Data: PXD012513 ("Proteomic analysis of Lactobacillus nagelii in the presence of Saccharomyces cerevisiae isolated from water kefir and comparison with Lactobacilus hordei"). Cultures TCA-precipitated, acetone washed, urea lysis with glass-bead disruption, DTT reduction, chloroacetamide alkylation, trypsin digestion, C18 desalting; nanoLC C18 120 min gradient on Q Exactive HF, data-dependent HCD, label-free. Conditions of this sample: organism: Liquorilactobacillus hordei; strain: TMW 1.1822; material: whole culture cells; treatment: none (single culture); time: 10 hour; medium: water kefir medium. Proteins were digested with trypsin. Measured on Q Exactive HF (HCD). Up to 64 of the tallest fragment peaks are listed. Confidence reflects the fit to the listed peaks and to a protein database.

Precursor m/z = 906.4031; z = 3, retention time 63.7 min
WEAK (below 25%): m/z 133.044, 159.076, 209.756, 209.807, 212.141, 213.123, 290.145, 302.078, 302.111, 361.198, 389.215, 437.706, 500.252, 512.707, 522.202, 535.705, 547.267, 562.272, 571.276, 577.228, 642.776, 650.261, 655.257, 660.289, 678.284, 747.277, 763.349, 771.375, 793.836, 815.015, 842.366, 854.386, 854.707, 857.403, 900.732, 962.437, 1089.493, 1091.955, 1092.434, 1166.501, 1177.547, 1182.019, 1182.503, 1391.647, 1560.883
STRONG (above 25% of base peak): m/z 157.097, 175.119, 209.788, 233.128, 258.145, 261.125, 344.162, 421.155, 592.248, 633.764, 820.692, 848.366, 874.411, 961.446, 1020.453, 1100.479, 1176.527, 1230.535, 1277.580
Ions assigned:
133.044 immonium C(cam)
157.097 b2
159.076 internal-GT
175.119 y1
233.128 internal-PY-CO
258.145 b3
261.125 internal-PY
290.145 y2
389.215 y3
421.155 internal-PYC[Carbamidomethyl]
437.706 y7++
500.252 b5-H2O
522.202 internal-TPYC[Carbamidomethyl]
655.257 b12-H2O++
660.289 b6-H2O
678.284 b6
747.277 internal-PYC[Carbamidomethyl]PND
820.692 y21+++
857.403 y15++
874.411 y7
900.732 parent-NH3+++
961.446 y8
1020.453 y18++
1089.493 y9
1091.955 y19-NH3++
1100.479 y19++
1176.527 y10
1182.019 y20++
1230.535 y21++
1277.580 y11
Top hit: VGTPYC[Carbamidomethyl]PNDGHEITSQSPEQMVDR (99%)
Modifications: carbamidomethylation on C6
Molecular formula: C112H173N33O42S2
Mass error: +0.6 ppm
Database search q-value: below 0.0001
Source protein: UvrABC system protein A (uvrA, A0A3Q8C8Y0)
Protein's organism: Liquorilactobacillus hordei
Stretches of unproven order: V1-G2, P7-D9, G10-I13, P18-M21